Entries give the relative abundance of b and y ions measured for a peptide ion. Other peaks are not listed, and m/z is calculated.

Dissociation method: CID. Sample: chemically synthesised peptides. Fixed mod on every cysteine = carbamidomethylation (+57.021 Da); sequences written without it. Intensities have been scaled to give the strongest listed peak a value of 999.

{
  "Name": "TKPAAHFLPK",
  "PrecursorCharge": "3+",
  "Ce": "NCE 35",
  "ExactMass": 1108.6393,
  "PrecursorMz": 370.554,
  "peaks": [[115.579, 8, "b2^2"], [122.586, 2, "y2^2"], [147.113, 96, "y1"], [164.105, 1, "b3^2"], [179.128, 1, "y3^2"], [199.624, 8, "b4^2"], [230.150, 999, "b2"], [235.142, 16, "b5^2"], [244.166, 447, "y2"], [252.663, 17, "y4^2"], [321.192, 138, "y5^2"], [327.203, 38, "b3"], [356.711, 194, "y6^2"], [357.250, 186, "y3"], [377.206, 154, "b7^2"], [398.240, 38, "b4"], [433.748, 159, "b8^2"], [469.277, 82, "b5"], [482.274, 366, "b9^2"], [504.318, 518, "y4"], [504.803, 518, "y9^2"], [606.336, 22, "b6"], [641.377, 108, "y5"], [712.414, 252, "y6"], [753.404, 42, "b7"], [783.451, 88, "y7"], [866.488, 39, "b8"], [880.504, 4, "y8"]]
}

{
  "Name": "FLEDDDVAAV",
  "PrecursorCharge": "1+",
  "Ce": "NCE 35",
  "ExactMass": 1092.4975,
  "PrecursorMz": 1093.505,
  "peaks": [[359.229, 1, "y4"], [390.202, 14, "b3"], [474.256, 10, "y5"], [505.229, 59, "b4"], [589.283, 9, "y6"], [620.256, 85, "b5"], [704.310, 7, "y7"], [735.283, 105, "b6"], [833.352, 53, "y8"], [834.352, 453, "b7"], [905.389, 600, "b8"], [946.436, 13, "y9"], [976.426, 999, "b9"]]
}

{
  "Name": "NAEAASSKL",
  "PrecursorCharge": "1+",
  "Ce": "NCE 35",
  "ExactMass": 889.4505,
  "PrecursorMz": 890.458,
  "peaks": [[260.197, 115, "y2"], [315.130, 164, "b3"], [347.229, 161, "y3"], [386.167, 274, "b4"], [434.261, 595, "y4"], [457.204, 646, "b5"], [505.298, 483, "y5"], [544.236, 463, "b6"], [576.335, 999, "y6"], [631.268, 340, "b7"], [705.378, 378, "y7"], [759.363, 648, "b8"], [776.415, 144, "y8"]]
}

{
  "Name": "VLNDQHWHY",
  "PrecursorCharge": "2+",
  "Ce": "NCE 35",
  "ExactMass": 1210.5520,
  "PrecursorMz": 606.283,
  "peaks": [[182.081, 34, "y1"], [213.160, 148, "b2"], [319.140, 138, "y2"], [321.643, 6, "y4^2"], [327.203, 49, "b3"], [354.177, 11, "b6^2"], [385.672, 25, "y5^2"], [442.230, 160, "b4"], [443.186, 72, "y6^2"], [447.217, 8, "b7^2"], [500.207, 939, "y7^2"], [505.219, 384, "y3"], [515.746, 999, "b8^2"], [556.749, 705, "y8^2"], [570.288, 96, "b5"], [642.278, 206, "y4"], [707.347, 269, "b6"], [770.337, 182, "y5"], [885.364, 199, "y6"], [893.426, 156, "b7"], [999.407, 630, "y7"], [1030.485, 63, "b8"], [1112.491, 20, "y8"]]
}

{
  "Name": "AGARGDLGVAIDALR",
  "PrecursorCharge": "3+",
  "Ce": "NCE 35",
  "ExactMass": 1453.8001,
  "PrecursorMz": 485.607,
  "peaks": [[175.119, 23, "y1"], [200.103, 2, "b3"], [237.637, 1, "y4^2"], [264.630, 3, "b6^2"], [288.203, 58, "y2"], [294.179, 141, "y5^2"], [321.172, 16, "b7^2"], [329.698, 340, "y6^2"], [349.683, 38, "b8^2"], [356.204, 8, "b4"], [359.240, 144, "y3"], [379.232, 79, "y7^2"], [399.217, 744, "b9^2"], [407.743, 25, "y8^2"], [413.226, 9, "b5"], [434.735, 999, "b10^2"], [464.285, 19, "y9^2"], [474.267, 804, "y4"], [491.277, 43, "b11^2"], [521.798, 1, "y10^2"], [528.253, 31, "b6"], [548.791, 232, "b12^2"], [550.309, 3, "y11^2"], [584.309, 115, "b13^2"], [587.351, 738, "y5"], [628.359, 7, "y12^2"], [640.852, 53, "b14^2"], [641.337, 83, "b7"], [658.388, 661, "y6"], [663.878, 6, "y13^2"], [692.389, 5, "y14^2"], [698.358, 174, "b8"], [757.457, 11, "y7"], [797.426, 331, "b9"], [814.478, 8, "y8"], [868.464, 216, "b10"], [981.548, 1, "b11"], [1167.612, 1, "b13"]]
}

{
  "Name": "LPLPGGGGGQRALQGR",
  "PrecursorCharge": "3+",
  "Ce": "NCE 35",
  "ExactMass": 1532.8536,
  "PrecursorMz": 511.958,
  "peaks": [[175.119, 1, "y1"], [211.144, 75, "b2"], [232.140, 1, "y2"], [324.228, 68, "b3"], [350.714, 2, "y6^2"], [360.199, 1, "y3"], [414.744, 1, "y7^2"], [421.281, 2, "b4"], [443.254, 6, "y8^2"], [471.765, 3, "y9^2"], [473.283, 2, "y4"], [478.302, 3, "b5"], [500.276, 25, "y10^2"], [528.786, 9, "y11^2"], [531.296, 1, "b12^2"], [535.324, 1, "b6"], [544.320, 3, "y5"], [557.297, 42, "y12^2"], [592.345, 1, "b7"], [605.824, 999, "y13^2"], [649.367, 2, "b8"], [662.366, 229, "y14^2"], [700.421, 1, "y6"], [710.892, 54, "y15^2"], [828.480, 1, "y7"], [1061.585, 1, "b12"]]
}

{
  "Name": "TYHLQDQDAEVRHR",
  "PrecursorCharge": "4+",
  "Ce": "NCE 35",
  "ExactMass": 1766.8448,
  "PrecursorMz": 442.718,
  "peaks": [[175.119, 131, "y1"], [234.643, 4, "y3^2"], [256.481, 16, "y6^3"], [265.118, 26, "b2"], [284.177, 855, "y4^2"], [294.823, 22, "y7^3"], [312.178, 33, "y2"], [322.164, 116, "b5^2"], [337.509, 52, "y8^3"], [348.699, 63, "y5^2"], [375.851, 112, "y9^3"], [379.677, 285, "b6^2"], [384.217, 999, "y6^2"], [402.177, 92, "b3"], [418.538, 79, "y10^3"], [441.731, 1, "y7^2"], [443.706, 1, "b7^2"], [456.232, 65, "y11^3"], [468.279, 10, "y3"], [486.232, 5, "b12^3"], [501.220, 73, "b8^2"], [501.919, 411, "y12^3"], [505.760, 458, "y8^2"], [515.261, 50, "b4"], [536.738, 36, "b9^2"], [556.273, 698, "y13^3"], [563.273, 750, "y9^2"], [567.347, 6, "y4"], [601.260, 66, "b10^2"], [627.303, 45, "y10^2"], [643.320, 102, "b5"], [683.845, 51, "y11^2"], [728.844, 15, "b12^2"], [752.374, 1, "y12^2"], [758.347, 60, "b6"], [767.427, 2, "y6"], [833.906, 1, "y13^2"], [882.454, 1, "y7"], [886.405, 10, "b7"], [1001.432, 4, "b8"], [1072.469, 4, "b9"], [1300.580, 1, "b11"]]
}

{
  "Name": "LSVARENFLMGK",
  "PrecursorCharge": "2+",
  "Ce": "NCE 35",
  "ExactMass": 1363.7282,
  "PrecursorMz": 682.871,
  "peaks": [[201.123, 10, "b2"], [204.134, 177, "y2"], [300.192, 17, "b3"], [335.175, 441, "y3"], [355.189, 25, "y6^2"], [371.229, 63, "b4"], [448.259, 181, "y4"], [459.246, 70, "b8^2"], [515.788, 64, "b9^2"], [527.330, 120, "b5"], [533.279, 58, "y9^2"], [581.308, 22, "b10^2"], [582.813, 231, "y10^2"], [595.327, 149, "y5"], [609.819, 146, "b11^2"], [626.329, 210, "y11^2"], [656.373, 215, "b6"], [709.370, 102, "y6"], [770.416, 164, "b7"], [838.413, 89, "y7"], [917.484, 410, "b8"], [994.514, 54, "y8"], [1030.568, 999, "b9"], [1065.551, 82, "y9"], [1161.609, 990, "b10"], [1164.619, 37, "y10"], [1218.630, 632, "b11"], [1251.651, 9, "y11"]]
}

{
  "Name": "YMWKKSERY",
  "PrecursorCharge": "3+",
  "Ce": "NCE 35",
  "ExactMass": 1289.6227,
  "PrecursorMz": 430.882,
  "peaks": [[182.081, 2, "y1"], [234.116, 1, "y3^2"], [277.632, 21, "y4^2"], [295.111, 42, "b2"], [305.146, 1, "b4^2"], [338.182, 16, "y2"], [341.680, 20, "y5^2"], [369.194, 15, "b5^2"], [405.727, 64, "y6^2"], [412.710, 7, "b6^2"], [467.225, 19, "y3"], [477.231, 3, "b7^2"], [481.190, 7, "b3"], [498.767, 999, "y7^2"], [554.257, 85, "y4"], [555.282, 34, "b8^2"], [564.287, 558, "y8^2"], [609.285, 2, "b4"], [682.352, 81, "y5"], [737.380, 9, "b5"], [810.447, 10, "y6"], [953.455, 1, "b7"], [996.526, 1, "y7"]]
}

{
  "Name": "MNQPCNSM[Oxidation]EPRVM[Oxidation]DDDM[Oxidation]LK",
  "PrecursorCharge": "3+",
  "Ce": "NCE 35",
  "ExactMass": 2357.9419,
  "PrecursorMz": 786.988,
  "peaks": [[246.091, 127, "b2"], [260.197, 7, "y2"], [374.149, 590, "b3"], [376.660, 20, "y6^2"], [407.232, 79, "y3"], [450.178, 70, "y7^2"], [471.202, 40, "b4"], [522.259, 162, "y4"], [577.763, 47, "y9^2"], [626.289, 999, "y10^2"], [631.233, 133, "b5"], [637.286, 212, "y5"], [681.273, 270, "b11^2"], [690.810, 228, "y11^2"], [730.808, 196, "b12^2"], [745.276, 459, "b6"], [752.313, 401, "y6"], [804.325, 80, "b13^2"], [807.844, 561, "y13^2"], [861.839, 109, "b14^2"], [864.865, 432, "y14^2"], [899.349, 52, "y7"], [944.881, 425, "y15^2"], [976.866, 85, "b16^2"], [979.343, 24, "b8"], [1050.383, 35, "b17^2"], [1106.925, 87, "b18^2"], [1108.386, 99, "b9"], [1114.458, 212, "y18^2"], [1154.518, 25, "y9"], [1205.438, 38, "b10"], [1251.571, 39, "y10"], [1380.613, 19, "y11"], [1728.724, 7, "y14"]]
}

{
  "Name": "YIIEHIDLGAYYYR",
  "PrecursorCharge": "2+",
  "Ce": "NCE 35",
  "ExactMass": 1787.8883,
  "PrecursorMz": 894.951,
  "peaks": [[277.155, 34, "b2"], [338.182, 38, "y2"], [390.239, 32, "b3"], [453.229, 8, "y7^2"], [499.271, 6, "b8^2"], [501.246, 99, "y3"], [519.281, 59, "b4"], [563.301, 12, "b10^2"], [567.285, 11, "y9^2"], [635.814, 390, "y10^2"], [644.832, 12, "b11^2"], [656.340, 339, "b5"], [664.309, 148, "y4"], [700.336, 93, "y11^2"], [735.346, 126, "y5"], [756.878, 569, "y12^2"], [769.424, 531, "b6"], [792.367, 506, "y6"], [813.420, 117, "y13^2"], [884.451, 259, "b7"], [905.452, 454, "y7"], [997.535, 240, "b8"], [1020.479, 999, "y8"], [1054.557, 73, "b9"], [1125.594, 123, "b10"], [1133.563, 628, "y9"], [1270.621, 392, "y10"], [1288.657, 88, "b11"], [1399.664, 181, "y11"], [1451.721, 47, "b12"], [1512.748, 91, "y12"], [1614.784, 37, "b13"]]
}